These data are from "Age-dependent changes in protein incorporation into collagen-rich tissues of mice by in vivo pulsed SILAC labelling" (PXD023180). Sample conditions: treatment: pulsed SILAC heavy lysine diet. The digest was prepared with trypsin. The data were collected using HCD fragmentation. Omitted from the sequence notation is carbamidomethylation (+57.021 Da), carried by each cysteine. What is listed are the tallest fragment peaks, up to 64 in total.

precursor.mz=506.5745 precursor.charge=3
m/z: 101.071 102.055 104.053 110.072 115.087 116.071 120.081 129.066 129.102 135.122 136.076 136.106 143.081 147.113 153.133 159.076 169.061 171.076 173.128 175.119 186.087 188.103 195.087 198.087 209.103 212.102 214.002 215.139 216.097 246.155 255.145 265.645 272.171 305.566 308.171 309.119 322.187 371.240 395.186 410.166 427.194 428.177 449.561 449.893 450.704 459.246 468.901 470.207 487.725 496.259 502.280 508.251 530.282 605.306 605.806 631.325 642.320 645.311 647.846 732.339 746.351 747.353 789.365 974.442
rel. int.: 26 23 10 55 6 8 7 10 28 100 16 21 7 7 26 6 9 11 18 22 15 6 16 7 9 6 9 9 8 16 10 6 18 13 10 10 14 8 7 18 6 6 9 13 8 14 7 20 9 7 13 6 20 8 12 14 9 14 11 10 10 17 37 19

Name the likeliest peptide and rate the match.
{"QSQTVGQGSDAHFR": "high"}

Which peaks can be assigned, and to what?
110.072 [Imm-H], 789.365 [y7+], 101.071 [a1+], 175.119 [y1+], 530.282 [y4+], 974.442 [y9+], 459.246 [y3+], 645.311 [y5+], 322.187 [y2+], 732.339 [y6+], 487.725 [y9++], 450.704 [y8-NH3++], 216.097 [b2+], 395.186 [y7++], 198.087 [b2-H2O+], 120.081 [Imm-F], 427.194 [b4-H2O+], 428.177 [b4-NH3+], 265.645 [y4++], 188.103 [a2+]

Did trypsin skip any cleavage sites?
No missed cleavages.